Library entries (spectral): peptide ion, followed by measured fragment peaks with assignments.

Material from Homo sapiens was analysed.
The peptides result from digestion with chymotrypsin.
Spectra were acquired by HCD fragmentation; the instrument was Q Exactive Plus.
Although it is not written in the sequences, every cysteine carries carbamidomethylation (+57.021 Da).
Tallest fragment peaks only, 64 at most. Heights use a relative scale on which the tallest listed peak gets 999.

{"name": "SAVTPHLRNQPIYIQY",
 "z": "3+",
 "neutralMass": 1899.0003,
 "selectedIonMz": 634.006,
 "peakList": [[657.87, 999, "b12++"], [136.08, 907, "imm(Y)"], [739.40, 882, "b13++"], [182.08, 839, "y1"], [552.80, 639, "b10++"], [165.05, 543], [577.78, 536], [302.15, 503], [601.33, 402, "b11++"], [129.10, 347], [101.07, 309, "imm(Q)"], [643.87, 308], [292.13, 292, "y2-H2O"], [293.11, 292, "y2-NH3"], [159.08, 231, "b2"], [131.08, 213, "a2"], [258.14, 207, "b3"], [359.19, 203, "b4"], [1104.59, 201, "b10"], [210.02, 189], [120.08, 188], [725.40, 177], [577.29, 171], [247.11, 168], [965.47, 163], [560.31, 158], [166.09, 150], [201.12, 141, "internal VT"], [150.06, 138], [623.26, 137], [478.77, 126], [213.12, 123], [796.44, 118, "b14++ 13C"], [956.54, 118], [620.33, 117], [249.16, 113], [625.34, 110], [364.24, 109], [645.28, 108], [104.05, 103], [110.07, 101, "imm(H)"], [1119.60, 99], [242.15, 95, "internal IQ"], [310.14, 95, "y2"], [211.01, 94], [660.36, 92], [374.21, 91, "internal PIY"], [214.13, 90], [619.84, 90], [795.94, 87, "b14++"], [183.15, 86], [649.36, 84], [464.77, 83], [235.12, 82, "internal PH"], [611.33, 81], [1054.52, 81], [251.15, 81, "internal HL"], [119.05, 81], [538.80, 76], [277.12, 73], [578.83, 73], [197.10, 72], [1232.69, 71], [730.89, 70, "b13-NH3++"]]}
Confidence: 99%